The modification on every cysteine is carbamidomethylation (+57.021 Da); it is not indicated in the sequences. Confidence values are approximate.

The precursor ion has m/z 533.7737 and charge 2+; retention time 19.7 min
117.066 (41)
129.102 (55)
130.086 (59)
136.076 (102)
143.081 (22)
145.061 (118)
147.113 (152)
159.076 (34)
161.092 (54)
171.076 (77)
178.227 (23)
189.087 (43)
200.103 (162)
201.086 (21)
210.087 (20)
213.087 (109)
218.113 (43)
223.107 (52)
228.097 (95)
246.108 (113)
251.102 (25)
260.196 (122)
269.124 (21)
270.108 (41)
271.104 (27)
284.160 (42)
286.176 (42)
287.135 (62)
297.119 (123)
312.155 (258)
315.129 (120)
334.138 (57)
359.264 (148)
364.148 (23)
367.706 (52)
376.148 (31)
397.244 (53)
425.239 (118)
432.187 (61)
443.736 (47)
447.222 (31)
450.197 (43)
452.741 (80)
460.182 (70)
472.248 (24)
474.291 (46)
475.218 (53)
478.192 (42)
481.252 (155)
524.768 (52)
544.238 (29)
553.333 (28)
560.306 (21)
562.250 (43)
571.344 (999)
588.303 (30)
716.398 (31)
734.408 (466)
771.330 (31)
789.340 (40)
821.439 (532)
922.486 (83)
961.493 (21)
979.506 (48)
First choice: SGTSYPDVLK
Certainty: very high
Monoisotopic mass: 1065.5342 Da
Precursor error: -1.3 ppm
Protein: Serine protease 1 (PRSS1, P00760)
Location: 150-159
Precursor neutral mass: 1065.533 Da
Specificity: one end was not made by the enzyme
Order not shown by the fragments: none
What each peak is: y1 = 147.113, y2 = 260.196, y3 = 359.264, y4 = 474.291, y5 = 571.344, y5++ = 286.176, y6 = 734.408, y6++ = 367.706, y7 = 821.439, y8 = 922.486, y9 = 979.506, b2 = 145.061, b3 = 246.108, y1-H2O = 129.102, y1-NH3 = 130.086, y5-H2O = 553.333, y6-H2O = 716.398, y8-H2O++ = 452.741, y9-H2O = 961.493, y9-H2O++ = 481.252, b3-H2O = 228.097, b4-H2O = 315.129, b5-H2O = 478.192, b8-H2O = 789.340, a2 = 117.066, a3 = 218.113, precursor-H2O++ = 524.768, internal GT = 159.076, internal TS-CO = 161.092, internal TS-H2O = 171.076, internal TS = 189.087, internal PD = 213.087, internal SY-CO = 223.107, internal SY = 251.102, internal PDV = 312.155, internal YPD = 376.148, internal PDVL = 425.239, internal YPDV = 475.218, immonium Y = 136.076

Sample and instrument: Origin (species): Homo sapiens. Recorded for this sample: material: EGFR immunoprecipitate from colorectal cancer cells (in-gel digest); extract: EGFR immunoprecipitation, ~170 kDa gel band. Enzyme: trypsin. Run on Orbitrap Fusion, fragmented with HCD.